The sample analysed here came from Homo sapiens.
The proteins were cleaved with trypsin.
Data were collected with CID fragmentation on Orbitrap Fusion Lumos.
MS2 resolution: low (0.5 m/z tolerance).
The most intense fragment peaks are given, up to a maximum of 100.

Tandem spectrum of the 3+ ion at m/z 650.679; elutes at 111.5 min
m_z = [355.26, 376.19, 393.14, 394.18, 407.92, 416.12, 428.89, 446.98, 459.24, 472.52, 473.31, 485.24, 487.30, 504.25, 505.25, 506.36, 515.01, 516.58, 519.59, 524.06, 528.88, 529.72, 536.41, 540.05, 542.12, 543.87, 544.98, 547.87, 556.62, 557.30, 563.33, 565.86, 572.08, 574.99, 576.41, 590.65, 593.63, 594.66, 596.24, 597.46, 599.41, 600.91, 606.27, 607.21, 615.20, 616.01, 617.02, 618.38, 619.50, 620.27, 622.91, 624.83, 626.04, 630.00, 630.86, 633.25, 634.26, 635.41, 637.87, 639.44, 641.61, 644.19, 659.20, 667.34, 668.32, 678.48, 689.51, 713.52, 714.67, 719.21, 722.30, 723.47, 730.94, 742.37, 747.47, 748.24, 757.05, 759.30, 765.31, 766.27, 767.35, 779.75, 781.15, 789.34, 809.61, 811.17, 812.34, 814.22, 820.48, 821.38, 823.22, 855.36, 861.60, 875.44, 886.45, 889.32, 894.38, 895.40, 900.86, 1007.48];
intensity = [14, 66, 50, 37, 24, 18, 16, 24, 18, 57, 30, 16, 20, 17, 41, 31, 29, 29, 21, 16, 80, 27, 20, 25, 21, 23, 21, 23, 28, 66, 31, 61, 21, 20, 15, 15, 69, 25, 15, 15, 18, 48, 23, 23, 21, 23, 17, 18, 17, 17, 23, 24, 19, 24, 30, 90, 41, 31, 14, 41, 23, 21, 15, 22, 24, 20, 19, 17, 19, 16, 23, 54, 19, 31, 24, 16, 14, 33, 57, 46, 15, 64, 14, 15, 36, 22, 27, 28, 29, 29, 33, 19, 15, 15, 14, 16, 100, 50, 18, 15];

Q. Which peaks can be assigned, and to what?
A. y3 at 393.14, b6^2 at 472.52, y8^2 at 504.25, b7^2 at 528.88, b8^2 at 593.63, y5 at 634.26, y10^2 at 747.47, y6 at 765.31, b11^2 at 779.75, b12^2 at 823.22, y12^2 at 861.60, y7 at 894.38, y7+i at 895.40, y8 at 1007.48

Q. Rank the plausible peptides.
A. LDVEK(tmt)ELEMQISMR 0.99